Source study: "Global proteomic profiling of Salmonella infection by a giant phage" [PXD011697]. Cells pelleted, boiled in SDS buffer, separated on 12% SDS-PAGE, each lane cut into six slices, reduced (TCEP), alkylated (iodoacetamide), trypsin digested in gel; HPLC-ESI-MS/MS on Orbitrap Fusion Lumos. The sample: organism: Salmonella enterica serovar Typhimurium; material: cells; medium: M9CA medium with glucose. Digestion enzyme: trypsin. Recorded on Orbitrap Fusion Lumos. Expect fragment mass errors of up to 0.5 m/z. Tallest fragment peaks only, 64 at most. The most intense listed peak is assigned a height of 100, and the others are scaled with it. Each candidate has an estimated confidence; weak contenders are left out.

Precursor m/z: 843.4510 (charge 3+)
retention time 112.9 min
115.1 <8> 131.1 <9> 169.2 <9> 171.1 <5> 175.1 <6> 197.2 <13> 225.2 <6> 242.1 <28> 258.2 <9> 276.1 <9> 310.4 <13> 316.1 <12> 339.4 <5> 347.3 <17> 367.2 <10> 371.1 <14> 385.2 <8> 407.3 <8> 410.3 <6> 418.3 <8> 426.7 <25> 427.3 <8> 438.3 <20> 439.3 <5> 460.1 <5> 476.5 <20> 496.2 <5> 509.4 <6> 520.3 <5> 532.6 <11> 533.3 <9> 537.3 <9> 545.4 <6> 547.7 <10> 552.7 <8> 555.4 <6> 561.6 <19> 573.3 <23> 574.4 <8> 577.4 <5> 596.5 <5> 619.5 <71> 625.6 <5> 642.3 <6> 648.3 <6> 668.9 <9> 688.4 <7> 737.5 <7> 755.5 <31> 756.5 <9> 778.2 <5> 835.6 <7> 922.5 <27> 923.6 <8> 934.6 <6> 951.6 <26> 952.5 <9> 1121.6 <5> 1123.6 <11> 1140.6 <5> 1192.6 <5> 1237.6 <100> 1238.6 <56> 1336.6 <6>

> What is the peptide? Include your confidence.
LQESSPLPVLGAVPW(diox)SFDLIATR
Chance of being right: 0.90

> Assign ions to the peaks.
175.1 y1, 225.2 b2-NH3, 242.1 b2, 258.2 y2-H2O, 276.1 y2, 347.3 y3, 371.1 b3, 418.3 y7++, 426.7 b8++, 460.1 y4, 476.5 b9++, 545.4 b5, 555.4 y5-H2O, 561.6 b11++, 573.3 y5, 574.4 y5 13C, 619.5 y10++, 642.3 b6, 668.9 y11++, 688.4 y6, 755.5 b7, 756.5 b7 13C, 835.6 y7, 922.5 y8, 923.6 y8 13C, 951.6 b9, 952.5 b9 13C, 1121.6 b11, 1123.6 y9-NH3, 1140.6 y9, 1192.6 b12, 1237.6 y10, 1238.6 y10 13C, 1336.6 y11